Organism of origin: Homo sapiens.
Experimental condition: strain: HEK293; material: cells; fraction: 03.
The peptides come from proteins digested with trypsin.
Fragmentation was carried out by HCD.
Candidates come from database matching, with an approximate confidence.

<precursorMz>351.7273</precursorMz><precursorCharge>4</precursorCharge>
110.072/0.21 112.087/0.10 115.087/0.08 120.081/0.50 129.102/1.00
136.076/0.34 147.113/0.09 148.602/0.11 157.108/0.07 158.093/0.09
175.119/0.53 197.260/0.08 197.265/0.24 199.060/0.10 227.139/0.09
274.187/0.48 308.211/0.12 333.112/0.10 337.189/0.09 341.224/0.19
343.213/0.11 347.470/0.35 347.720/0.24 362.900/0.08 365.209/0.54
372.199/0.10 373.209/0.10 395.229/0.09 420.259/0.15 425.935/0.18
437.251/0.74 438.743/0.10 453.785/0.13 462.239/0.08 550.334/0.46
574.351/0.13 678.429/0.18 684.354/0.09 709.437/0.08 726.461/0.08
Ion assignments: 129.102 = b2++, 437.251 = y3, 175.119 = y1, 274.187 = y2, 550.334 = y4, 347.470 = prec-NH3++++, 136.076 = immonium Y, 347.720 = prec-NH3++++ iso1, 678.429 = y5, 425.935 = y10+++, 574.351 = y9++, 112.087 = immonium R-NH3, 158.093 = y1-NH3, 709.437 = b6-NH3, 726.461 = b6, 157.108 = y1-H2O
First choice: KKKNNIKLYVR [high, 99%]
Chemical formula: C64H114N20O15; Share of listed intensity explained: 59%; Precursor neutral mass: 1402.880 Da; Order not shown by the fragments: K3-I6